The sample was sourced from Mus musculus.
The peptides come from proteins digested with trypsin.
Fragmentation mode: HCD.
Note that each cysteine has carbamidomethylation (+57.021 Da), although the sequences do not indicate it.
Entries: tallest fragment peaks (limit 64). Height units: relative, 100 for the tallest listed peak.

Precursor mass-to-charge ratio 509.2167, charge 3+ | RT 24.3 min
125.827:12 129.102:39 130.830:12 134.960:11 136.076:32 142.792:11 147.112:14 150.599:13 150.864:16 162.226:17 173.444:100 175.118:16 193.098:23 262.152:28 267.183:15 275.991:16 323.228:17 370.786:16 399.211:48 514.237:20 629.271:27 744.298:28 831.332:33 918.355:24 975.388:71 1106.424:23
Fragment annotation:
175.118: y1 +R
262.152: y2 +S
399.211: y3 +H
514.237: y4 +D
629.271: y5 +D
744.298: y6 +D
831.332: y7 +S
918.355: y8 +S
975.388: y9 +G
1106.424: y10 +M
136.076: Y immonium
Peptide call: KAGYMGSSDDDHSR
Est. probability: 0.99
Competing matches: -
PTMs: none
Chemical formula: C60H92N20O25S
Theoretical neutral mass: 1524.6263 Da
Mass error: +1.3 ppm
Share of listed intensity explained: 51%
Bond coverage: 10 of 13
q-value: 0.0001
Protein match: Tudor domain-containing protein 6 (Tdrd6, P61407)
Location: 1946-1959
Stretches of unproven order: K1-Y4